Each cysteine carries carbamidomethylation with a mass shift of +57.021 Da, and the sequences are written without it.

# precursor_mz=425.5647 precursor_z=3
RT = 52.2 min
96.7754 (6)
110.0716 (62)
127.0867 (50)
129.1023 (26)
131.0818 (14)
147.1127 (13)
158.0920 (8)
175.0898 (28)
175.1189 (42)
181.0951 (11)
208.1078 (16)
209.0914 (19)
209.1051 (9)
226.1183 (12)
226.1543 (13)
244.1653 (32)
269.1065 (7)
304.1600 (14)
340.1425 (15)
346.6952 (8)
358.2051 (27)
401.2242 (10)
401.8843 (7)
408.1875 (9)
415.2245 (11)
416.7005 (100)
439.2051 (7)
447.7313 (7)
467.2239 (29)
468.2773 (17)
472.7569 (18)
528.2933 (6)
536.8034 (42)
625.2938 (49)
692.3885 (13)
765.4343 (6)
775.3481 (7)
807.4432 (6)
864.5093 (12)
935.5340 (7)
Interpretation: AMHAVIDRHPK
Probability correct: 0.99
Mods: none | Molecular formula: C55H91N19O14S | Monoisotopic mass: 1273.6714 Da | Precursor mass error: +0.7 ppm | Matched intensity: 40% | Bond coverage: 8 of 10 | Stretches of unproven order: I6-R8
Annotation: y(1) (147.1127), y(2) (244.1653), y(6) (765.4343), y(7) (864.5093), y(8) (935.5340), y(8)++ (468.2773), y(9)++ (536.8034), y(9)+++ (358.2051), y(10)+++ (401.8843), b(3) (340.1425), b(8)++ (447.7313), y(1)-H2O (129.1023), y(2)-H2O (226.1543), y(9)-NH3++ (528.2933), a(2) (175.0898), imm(H) (110.0716)

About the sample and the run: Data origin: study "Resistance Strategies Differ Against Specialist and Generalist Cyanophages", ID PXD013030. The sample: organism: Synechococcus; treatment: cyanophage infection. Cleavage enzyme: trypsin. Instrument: Q Exactive; fragmentation: HCD.